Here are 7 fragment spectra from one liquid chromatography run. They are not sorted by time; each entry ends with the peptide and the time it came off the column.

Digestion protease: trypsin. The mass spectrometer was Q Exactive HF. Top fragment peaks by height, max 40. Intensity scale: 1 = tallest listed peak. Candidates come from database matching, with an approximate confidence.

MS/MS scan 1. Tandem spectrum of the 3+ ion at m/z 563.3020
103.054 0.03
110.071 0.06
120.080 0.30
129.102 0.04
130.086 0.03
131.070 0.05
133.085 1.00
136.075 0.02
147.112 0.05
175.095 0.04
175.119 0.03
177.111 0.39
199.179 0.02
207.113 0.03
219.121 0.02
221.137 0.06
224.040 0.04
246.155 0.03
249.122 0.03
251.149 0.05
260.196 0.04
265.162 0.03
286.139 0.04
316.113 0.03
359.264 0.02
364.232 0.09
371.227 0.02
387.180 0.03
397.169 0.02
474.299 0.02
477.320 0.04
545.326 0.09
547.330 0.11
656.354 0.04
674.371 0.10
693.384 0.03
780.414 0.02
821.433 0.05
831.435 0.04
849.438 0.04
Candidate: IIHLTDSSFEADVLK
Match probability: 0.99
Peak assignments: y1 at 147.11 | y2 at 260.20 | y3 at 359.26 | y4 at 474.30 | y5 at 545.33 | y6 at 674.37 | y7 at 821.43 | b3 at 364.23 | b4 at 477.32 | b6 at 693.38 | b7 at 780.41 | y1-18 at 129.10 | y1-17 at 130.09 | y6-18 at 656.35 | b8-18 at 849.44 | a2 at 199.18 | internal-ADV at 286.14 | internal-EAD at 316.11 | immonium H at 110.07 | immonium F at 120.08
Elution time: 43.5 minutes

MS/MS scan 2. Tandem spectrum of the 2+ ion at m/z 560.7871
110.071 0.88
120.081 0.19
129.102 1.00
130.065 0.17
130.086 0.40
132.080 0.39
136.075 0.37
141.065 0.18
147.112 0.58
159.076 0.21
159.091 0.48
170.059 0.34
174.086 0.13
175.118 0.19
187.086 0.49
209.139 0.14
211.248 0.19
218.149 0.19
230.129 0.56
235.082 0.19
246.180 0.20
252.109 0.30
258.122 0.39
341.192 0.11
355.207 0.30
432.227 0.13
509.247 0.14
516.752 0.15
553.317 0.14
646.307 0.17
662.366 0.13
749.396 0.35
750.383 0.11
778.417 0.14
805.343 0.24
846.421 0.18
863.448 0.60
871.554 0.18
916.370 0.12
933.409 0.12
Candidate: AWNSGHLHAK
Match probability: 0.99
Peak assignments: y1 at 147.11 | y2 at 218.15 | y3 at 355.21 | y6 at 662.37 | y7 at 749.40 | y8 at 863.45 | y8(2+) at 432.23 | b2 at 258.12 | y1-18 at 129.10 | y1-17 at 130.09 | y8-17 at 846.42 | y9-17(2+) at 516.75 | a2 at 230.13 | immonium H at 110.07 | immonium W at 159.09
Elution time: 18.2 minutes

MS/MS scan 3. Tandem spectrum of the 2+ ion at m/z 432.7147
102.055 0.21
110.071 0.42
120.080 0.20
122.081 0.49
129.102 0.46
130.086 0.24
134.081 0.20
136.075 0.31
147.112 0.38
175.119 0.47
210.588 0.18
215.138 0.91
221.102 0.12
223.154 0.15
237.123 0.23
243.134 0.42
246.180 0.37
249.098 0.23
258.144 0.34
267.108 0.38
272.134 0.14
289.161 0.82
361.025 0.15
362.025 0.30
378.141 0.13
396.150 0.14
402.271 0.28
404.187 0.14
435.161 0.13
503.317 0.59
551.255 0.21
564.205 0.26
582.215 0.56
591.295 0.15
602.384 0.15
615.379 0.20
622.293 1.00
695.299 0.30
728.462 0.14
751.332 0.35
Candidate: LEAFDNR
Match probability: 0.99
Peak assignments: y1 at 175.12 | y2 at 289.16 | y3 at 404.19 | y4 at 551.26 | y5 at 622.29 | y6 at 751.33 | b2 at 243.13 | y2-17 at 272.13 | a2 at 215.14 | immonium E at 102.06 | immonium F at 120.08
Elution time: 25.2 minutes

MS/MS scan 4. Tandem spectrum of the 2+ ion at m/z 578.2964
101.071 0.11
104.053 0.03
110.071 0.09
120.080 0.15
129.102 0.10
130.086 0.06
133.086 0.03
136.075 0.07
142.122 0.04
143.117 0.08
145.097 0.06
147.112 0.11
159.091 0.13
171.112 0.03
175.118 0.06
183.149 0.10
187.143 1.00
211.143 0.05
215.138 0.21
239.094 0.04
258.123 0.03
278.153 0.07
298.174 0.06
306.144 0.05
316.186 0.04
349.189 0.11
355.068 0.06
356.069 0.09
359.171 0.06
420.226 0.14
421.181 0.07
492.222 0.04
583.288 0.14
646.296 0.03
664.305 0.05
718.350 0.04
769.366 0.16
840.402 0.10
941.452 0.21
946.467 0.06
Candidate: TLTAWYAAMK
Match probability: 0.99
Peak assignments: y1 at 147.11 | y2 at 278.15 | y3 at 349.19 | y4 at 420.23 | y5 at 583.29 | y6 at 769.37 | y7 at 840.40 | y8 at 941.45 | b2 at 215.14 | b3 at 316.19 | y1-18 at 129.10 | y1-17 at 130.09 | b3-18 at 298.17 | b6-18 at 718.35 | a2 at 187.14 | internal-AW at 258.12 | internal-YAA at 306.14 | internal-TAW at 359.17 | internal-AWYA at 492.22 | immonium M at 104.05 | immonium Y at 136.08 | immonium W at 159.09
Elution time: 44.1 minutes

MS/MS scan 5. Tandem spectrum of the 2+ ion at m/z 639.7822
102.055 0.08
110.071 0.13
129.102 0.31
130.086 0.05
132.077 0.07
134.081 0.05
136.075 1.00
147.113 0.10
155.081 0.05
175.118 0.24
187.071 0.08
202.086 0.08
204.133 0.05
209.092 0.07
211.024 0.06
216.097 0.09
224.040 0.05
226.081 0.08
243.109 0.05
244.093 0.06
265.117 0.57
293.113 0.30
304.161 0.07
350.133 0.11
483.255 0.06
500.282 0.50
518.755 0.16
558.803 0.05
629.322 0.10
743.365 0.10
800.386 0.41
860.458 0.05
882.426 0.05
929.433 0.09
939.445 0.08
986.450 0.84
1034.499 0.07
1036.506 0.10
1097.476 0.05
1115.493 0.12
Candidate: YEGEGNEPVER
Match probability: 0.99
Peak assignments: y1 at 175.12 | y2 at 304.16 | y4 at 500.28 | y5 at 629.32 | y6 at 743.37 | y7 at 800.39 | y8 at 929.43 | y9 at 986.45 | y10 at 1115.49 | b2 at 293.11 | b3 at 350.13 | y4-17 at 483.26 | y10-18 at 1097.48 | a2 at 265.12 | internal-EG at 187.07 | internal-NE-28 at 216.10 | internal-NE-18 at 226.08 | internal-NE at 244.09 | immonium E at 102.06 | immonium Y at 136.08
Elution time: 19.8 minutes

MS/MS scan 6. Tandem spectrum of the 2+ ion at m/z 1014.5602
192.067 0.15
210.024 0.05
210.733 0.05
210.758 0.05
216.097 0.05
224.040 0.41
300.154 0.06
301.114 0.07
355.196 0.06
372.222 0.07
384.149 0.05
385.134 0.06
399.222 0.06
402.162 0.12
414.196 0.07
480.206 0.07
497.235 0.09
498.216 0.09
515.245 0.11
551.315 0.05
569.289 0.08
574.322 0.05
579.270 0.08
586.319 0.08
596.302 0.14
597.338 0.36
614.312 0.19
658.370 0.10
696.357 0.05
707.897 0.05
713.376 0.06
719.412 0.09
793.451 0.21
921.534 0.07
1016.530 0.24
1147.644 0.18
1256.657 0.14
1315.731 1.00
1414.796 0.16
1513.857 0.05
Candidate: TNGELVVPAPEKPVPQGPAK
Match probability: 0.99
Peak assignments: y4 at 372.22 | y6 at 597.34 | y8 at 793.45 | y9 at 921.53 | y11 at 1147.64 | y11(2+) at 574.32 | y13 at 1315.73 | y13(2+) at 658.37 | y14 at 1414.80 | y14(2+) at 707.90 | y15 at 1513.86 | b2 at 216.10 | b4 at 402.16 | b5 at 515.25 | b6 at 614.31 | b7 at 713.38 | y4-17 at 355.20 | b4-18 at 384.15 | b4-17 at 385.13 | b5-18 at 497.24 | b5-17 at 498.22 | b6-18 at 596.30 | b7-17 at 696.36 | a6 at 586.32 | internal-GEL at 300.15 | internal-NGE at 301.11 | internal-GELV at 399.22 | internal-NGEL at 414.20 | internal-PEKPV at 551.32
Elution time: 29.4 minutes

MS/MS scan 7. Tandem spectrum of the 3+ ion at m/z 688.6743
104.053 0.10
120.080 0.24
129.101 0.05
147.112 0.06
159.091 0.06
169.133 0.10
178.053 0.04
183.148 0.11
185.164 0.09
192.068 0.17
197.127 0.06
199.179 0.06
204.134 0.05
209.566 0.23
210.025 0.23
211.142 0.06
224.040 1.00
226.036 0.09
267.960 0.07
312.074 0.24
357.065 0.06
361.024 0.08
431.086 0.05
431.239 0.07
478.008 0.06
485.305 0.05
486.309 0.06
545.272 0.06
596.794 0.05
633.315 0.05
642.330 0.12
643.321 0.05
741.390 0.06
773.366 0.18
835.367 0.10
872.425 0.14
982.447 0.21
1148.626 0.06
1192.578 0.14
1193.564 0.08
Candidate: VPPGAYGVMPIFSDAMHFK
Match probability: 0.99
Peak assignments: y1 at 147.11 | y3 at 431.24 | y5 at 633.32 | y7 at 835.37 | y8 at 982.45 | y10 at 1192.58 | y10(2+) at 596.79 | b2 at 197.13 | b7 at 642.33 | b8 at 741.39 | b9 at 872.43 | y1-18 at 129.10 | a2 at 169.13 | internal-PGAYGV at 545.27 | immonium M at 104.05 | immonium F at 120.08
Elution time: 54.8 minutes